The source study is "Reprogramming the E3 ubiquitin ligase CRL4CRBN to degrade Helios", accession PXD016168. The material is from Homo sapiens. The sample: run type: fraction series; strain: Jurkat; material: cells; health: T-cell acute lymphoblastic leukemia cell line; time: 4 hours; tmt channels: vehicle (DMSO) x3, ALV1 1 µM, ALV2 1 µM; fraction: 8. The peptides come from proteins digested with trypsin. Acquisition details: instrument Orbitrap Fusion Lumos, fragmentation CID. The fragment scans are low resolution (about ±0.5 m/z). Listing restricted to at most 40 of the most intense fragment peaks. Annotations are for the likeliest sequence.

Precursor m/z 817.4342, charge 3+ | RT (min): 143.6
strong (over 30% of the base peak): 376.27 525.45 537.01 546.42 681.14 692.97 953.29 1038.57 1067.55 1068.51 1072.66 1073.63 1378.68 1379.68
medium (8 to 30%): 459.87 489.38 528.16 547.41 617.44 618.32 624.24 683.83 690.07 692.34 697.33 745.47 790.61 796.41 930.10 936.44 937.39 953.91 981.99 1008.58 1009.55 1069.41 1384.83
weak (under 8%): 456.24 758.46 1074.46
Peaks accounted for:
ion	m/z
y1 +K[TMT6plex]	376.27
y2 +I	489.38
y3 +G	546.42
y4 +A	617.44
y5 +Q	745.47
y8 +PET	1072.66
y8++	537.01
y11++ +PTL	692.34
b6	936.44
b7 +M	1067.55
b10 +PTL	1378.68
b10++	690.07
b15++	953.29
b9-H2O++	624.24
b10-H2O++	681.14
y3 isotope	547.41
y4 isotope	618.32
b6 isotope	937.39
b7 isotope	1068.51
y8 isotope	1073.63
Sequence: [TMT6plex]-WSNM[Oxidation]ATMPTLPETQAGIK[TMT6plex] 85%; alternatively [TMT6plex]-WSNMATM[Oxidation]PTLPETQAGIK[TMT6plex] 5%
These differ only in where the modification sits.
Mods: a TMT 6/10/11-plex tag on the N-terminus, oxidation on M4 and a TMT 6/10/11-plex tag on K18
Formula: C102[13C]8H178N24[15N]2O32S2
Precursor error: +2.3 ppm
Explained intensity: 69%
Bond coverage: 8 of 17
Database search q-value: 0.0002
Observed mass: 2449.281 Da